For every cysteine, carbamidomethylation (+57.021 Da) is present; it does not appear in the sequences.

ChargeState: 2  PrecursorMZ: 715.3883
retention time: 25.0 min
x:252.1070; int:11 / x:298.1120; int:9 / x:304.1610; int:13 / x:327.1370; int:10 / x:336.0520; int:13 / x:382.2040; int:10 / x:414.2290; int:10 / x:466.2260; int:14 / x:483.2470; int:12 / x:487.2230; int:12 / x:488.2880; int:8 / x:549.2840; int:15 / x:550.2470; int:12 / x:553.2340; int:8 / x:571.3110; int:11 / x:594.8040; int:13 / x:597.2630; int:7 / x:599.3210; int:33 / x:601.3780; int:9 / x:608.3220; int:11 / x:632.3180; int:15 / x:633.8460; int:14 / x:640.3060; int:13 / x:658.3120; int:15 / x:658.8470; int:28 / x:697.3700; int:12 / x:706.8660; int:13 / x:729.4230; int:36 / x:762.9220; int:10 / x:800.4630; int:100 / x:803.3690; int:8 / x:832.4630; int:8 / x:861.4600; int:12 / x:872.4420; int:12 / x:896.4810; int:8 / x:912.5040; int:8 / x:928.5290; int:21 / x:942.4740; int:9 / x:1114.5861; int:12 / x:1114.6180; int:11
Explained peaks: [(304.1610, "y2"), (488.2880, "y4"), (601.3780, "y5"), (729.4230, "y6"), (800.4630, "y7"), (928.5290, "y8"), (1114.5861, "y10"), (608.3220, "y11^2"), (658.8470, "y12^2"), (942.4740, "b9"), (549.2840, "y10-NH3^2"), (599.3210, "y11-H2O^2"), (706.8660, "prec-NH3^2")]
Rank 1: LTTGEQAQLALER, secure, 99%
Modifications: none | Mass error: +3.3 ppm | Intensity explained: 51% | From protein: Uncharacterized protein (CHLRE_03g193550v5, A8IWI1) | Neutral mass: 1428.762 Da

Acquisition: The sample derives from Chlamydomonas reinhardtii. The study asks how mitochondrial complex I, including the ferredoxin bridge and carbonic anhydrase domain, is assembled in Chlamydomonas reinhardtii, focusing on the assembly factor NDUFAF3. Mitochondria from a strain with C-terminally 3xFLAG-tagged NDUFAF3 were used for anti-FLAG immunoprecipitations, compared with wild-type mitochondria. Protein G immunoprecipitations with or without TYKY antibodies were also run, and interacting proteins were identified by mass spectrometry. Sample conditions: material: purified mitochondria; extract: immunoprecipitation eluate. Enzyme used for proteolysis: trypsin. The instrument in this experiment was Q Exactive.